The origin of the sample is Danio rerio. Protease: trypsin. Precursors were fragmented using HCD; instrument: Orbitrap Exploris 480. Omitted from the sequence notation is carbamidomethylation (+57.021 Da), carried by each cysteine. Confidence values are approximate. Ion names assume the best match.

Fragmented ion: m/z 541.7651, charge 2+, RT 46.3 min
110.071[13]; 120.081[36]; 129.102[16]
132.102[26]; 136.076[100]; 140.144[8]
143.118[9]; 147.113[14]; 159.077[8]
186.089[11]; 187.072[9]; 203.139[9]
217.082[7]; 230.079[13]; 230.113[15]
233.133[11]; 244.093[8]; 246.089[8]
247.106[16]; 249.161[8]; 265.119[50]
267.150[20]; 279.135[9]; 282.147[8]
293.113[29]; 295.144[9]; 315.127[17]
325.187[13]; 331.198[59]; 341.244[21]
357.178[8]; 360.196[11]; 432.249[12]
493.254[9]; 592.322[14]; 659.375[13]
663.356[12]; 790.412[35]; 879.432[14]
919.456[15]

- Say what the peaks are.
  {"y1": 147.113, "y3": 331.198, "y4": 432.249, "y6": 659.375, "y7": 790.412, "y8": 919.456, "b2": 293.113, "y1-H2O": 129.102, "a2": 265.119, "internal MN": 246.089, "immonium Y": 136.076}

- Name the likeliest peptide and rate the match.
  YEMNLTPSK (confidence 0.99)

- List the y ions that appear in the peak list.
  y1, y3, y4, y6, y7 and y8.

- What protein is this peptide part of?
  Vitellogenin 3, phosvitinless isoform X1 (vtg3, A0AC58GPD5), residues 902 to 910.

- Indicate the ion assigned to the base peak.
  mz=136.076; ion=immonium Y; description=the immonium ion of tyrosine